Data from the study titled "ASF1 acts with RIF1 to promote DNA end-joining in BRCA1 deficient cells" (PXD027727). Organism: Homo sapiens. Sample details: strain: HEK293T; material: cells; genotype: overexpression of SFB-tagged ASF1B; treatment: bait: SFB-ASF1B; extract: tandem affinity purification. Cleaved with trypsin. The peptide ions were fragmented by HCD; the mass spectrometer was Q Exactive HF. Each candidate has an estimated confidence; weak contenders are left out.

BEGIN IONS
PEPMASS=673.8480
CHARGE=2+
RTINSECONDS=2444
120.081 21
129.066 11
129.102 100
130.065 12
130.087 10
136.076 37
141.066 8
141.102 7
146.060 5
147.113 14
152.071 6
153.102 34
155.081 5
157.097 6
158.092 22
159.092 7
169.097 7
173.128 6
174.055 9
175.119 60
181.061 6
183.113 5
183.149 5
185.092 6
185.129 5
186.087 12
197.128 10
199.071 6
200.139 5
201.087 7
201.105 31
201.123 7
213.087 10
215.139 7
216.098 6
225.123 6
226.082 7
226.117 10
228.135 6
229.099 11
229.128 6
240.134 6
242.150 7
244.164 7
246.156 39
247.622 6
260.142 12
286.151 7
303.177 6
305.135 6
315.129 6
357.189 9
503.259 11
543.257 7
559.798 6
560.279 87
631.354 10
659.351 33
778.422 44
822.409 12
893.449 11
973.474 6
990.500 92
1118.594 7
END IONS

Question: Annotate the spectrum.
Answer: 175.119 [y1 +R], 303.177 [y2 +Q], 631.354 [y5 +SQL], 778.422 [y6 +F], 893.449 [y7 +D], 990.500 [y8 +P], 1118.594 [y9 +K], 559.798 [y9++], 229.099 [b2 +PM], 357.189 [b3 +K], 158.092 [y1-NH3], 286.151 [y2-NH3], 973.474 [y8-NH3], 201.105 [a2], 120.081 [F immonium]

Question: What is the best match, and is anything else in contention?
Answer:
* PMKPDFSQLQR (confident)